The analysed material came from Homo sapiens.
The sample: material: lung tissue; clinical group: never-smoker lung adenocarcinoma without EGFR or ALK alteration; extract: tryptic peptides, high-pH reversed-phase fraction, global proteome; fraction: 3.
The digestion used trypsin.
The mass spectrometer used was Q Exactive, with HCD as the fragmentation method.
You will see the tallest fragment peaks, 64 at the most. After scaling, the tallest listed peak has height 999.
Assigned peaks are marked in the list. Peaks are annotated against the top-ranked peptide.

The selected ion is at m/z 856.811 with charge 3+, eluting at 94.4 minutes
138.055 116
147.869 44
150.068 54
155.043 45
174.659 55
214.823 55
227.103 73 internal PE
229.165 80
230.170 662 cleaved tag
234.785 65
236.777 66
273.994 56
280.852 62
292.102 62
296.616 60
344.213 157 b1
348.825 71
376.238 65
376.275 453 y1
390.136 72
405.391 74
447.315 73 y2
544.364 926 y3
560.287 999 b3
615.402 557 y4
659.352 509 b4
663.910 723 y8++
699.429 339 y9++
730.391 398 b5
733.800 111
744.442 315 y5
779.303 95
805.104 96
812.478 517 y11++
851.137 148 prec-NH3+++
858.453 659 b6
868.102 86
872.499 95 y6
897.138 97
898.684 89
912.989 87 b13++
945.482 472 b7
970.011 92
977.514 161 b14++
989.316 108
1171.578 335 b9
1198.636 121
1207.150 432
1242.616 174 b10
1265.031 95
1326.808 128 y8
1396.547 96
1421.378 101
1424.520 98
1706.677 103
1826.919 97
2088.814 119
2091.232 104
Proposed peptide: [TMT6plex]-NTDVAQSPEAPK[TMT6plex]QEAPAK[TMT6plex], secure
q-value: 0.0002
Protein's organism: Homo sapiens